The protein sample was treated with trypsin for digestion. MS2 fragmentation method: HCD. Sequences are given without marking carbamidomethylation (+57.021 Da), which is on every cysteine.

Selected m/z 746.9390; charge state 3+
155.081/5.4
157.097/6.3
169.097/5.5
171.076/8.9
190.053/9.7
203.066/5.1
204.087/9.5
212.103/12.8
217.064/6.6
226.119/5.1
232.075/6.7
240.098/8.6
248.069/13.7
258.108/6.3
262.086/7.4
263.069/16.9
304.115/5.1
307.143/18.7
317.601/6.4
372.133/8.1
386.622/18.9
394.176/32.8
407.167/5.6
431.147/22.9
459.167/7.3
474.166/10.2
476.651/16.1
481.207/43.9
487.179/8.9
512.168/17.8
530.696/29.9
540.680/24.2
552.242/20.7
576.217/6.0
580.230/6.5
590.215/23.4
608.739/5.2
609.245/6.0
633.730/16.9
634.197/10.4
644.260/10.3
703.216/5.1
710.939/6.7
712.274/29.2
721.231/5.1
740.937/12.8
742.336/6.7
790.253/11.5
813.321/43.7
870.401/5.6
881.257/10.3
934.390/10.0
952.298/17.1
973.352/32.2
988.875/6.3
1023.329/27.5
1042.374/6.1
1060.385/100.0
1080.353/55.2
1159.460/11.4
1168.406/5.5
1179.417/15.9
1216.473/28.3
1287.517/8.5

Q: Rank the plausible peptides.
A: {"M[+15.9949]DPNCSCAAGVSCTCASSCK": "99%"}

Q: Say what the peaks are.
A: 307.143 y2 +CK | 394.176 y3 +S | 481.207 y4 +S | 552.242 y5 +A | 712.274 y6 +C | 813.321 y7 +T | 407.167 y7++ | 973.352 y8 +C | 487.179 y8++ | 1060.385 y9 +S | 530.696 y9++ | 1159.460 y10 +V | 580.230 y10++ | 1216.473 y11 +G | 608.739 y11++ | 1287.517 y12 +A | 644.260 y12++ | 988.875 y18++ | 263.069 b2 +M[+15.9949]D | 474.166 b4 +PN | 634.197 b5 +C | 721.231 b6 +S | 881.257 b7 +C | 952.298 b8 +A | 1023.329 b9 +A | 1080.353 b10 +G | 1179.417 b11 +V | 1042.374 y9-H2O | 703.216 b6-H2O | 740.937 prec-H2O+++ | 157.097 internal-GV | 212.103 internal-PN | 232.075 internal-CA | 248.069 internal-CS | 262.086 internal-CT | 372.133 internal-PNC | 459.167 internal-PNCS | 609.245 y11++ isotope

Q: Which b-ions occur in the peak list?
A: b2, b4, b5, b6, b7, b8, b9, b10 and b11.

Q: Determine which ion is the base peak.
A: The ion y9 gives the peak at m/z 1060.385; it corresponds to the last 9 residues (SCTCASSCK), charge 1+.

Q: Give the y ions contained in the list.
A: y2, y3, y4, y5, y6, y7, y8, y9, y10, y11, y12 and y18.

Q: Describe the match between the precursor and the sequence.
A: Theory gives m/z 746.9385; the error is then +0.6 ppm.